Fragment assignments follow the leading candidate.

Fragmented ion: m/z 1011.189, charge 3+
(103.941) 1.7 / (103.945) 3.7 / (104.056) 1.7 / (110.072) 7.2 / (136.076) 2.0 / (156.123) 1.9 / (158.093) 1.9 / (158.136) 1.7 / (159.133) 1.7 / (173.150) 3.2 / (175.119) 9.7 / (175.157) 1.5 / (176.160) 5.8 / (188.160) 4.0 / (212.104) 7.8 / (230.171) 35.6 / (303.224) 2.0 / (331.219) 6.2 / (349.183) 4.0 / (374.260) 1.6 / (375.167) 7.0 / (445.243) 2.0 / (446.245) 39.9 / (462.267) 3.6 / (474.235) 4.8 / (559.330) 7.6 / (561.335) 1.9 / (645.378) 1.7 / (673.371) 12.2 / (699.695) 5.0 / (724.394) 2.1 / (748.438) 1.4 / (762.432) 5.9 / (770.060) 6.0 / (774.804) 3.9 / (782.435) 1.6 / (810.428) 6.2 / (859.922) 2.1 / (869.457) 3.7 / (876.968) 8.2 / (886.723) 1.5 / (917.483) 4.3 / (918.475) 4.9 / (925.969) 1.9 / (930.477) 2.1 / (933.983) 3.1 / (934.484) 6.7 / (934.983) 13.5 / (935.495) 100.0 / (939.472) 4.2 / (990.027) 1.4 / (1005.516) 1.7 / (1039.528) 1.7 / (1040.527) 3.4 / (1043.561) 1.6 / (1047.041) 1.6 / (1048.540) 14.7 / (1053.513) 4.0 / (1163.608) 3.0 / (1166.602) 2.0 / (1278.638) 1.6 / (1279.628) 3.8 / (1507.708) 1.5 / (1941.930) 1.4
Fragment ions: 175.119 [y1 +R], 349.183 [y3 +SS], 462.267 [y4 +L], 561.335 [y5 +V], 724.394 [y6 +Y], 935.495 [y8 +PN], 1163.608 [y10 +LD], 1278.638 [y11 +D], 1507.708 [y14 +GGD], 331.219 [b1 +(+229.16)-T], 446.245 [b2 +D], 559.330 [b3 +L], 673.371 [b4 +N], 810.428 [b5 +H], 939.472 [b6 +E], 1053.513 [b7 +N], 1166.602 [b8 +L], 762.432 [b9++ +K(+229.16)], 876.968 [b12++ +GGD], 934.484 [b13++ +D], 1048.540 [b15++ +LD], 158.093 [y1-NH3], 445.243 [y4-NH3], 917.483 [y8-H2O], 918.475 [y8-NH3], 782.435 [b10-NH3++], 925.969 [b13-NH3++], 1039.528 [b15-H2O++], 303.224 [a1], 645.378 [a4], 212.104 [PN internal], 375.167 [PNY internal], 474.235 [PNYV internal], 110.072 [immonium H], 136.076 [immonium Y], 230.171 [tag ion], 934.983 [b13++ isotope]
What it could be:
* (+229.16)-TDLNHENLK(+229.16)GGDDLDPNYVLSSR as its M+1 isotope | 0.90
Mods: a TMT 6/10/11-plex tag on the N-terminus and a TMT 6/10/11-plex tag on K9
Theoretical neutral mass: 3029.5460 Da
Intensity explained: 83%
Bonds covered: 17 of 22

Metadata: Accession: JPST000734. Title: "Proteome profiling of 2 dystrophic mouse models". Sample: Mus musculus. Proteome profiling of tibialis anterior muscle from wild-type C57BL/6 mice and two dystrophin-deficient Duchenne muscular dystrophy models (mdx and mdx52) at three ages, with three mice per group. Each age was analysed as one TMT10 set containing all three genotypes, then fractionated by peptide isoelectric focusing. Proteins were proteolysed with trypsin. Acquisition: HCD on Q Exactive.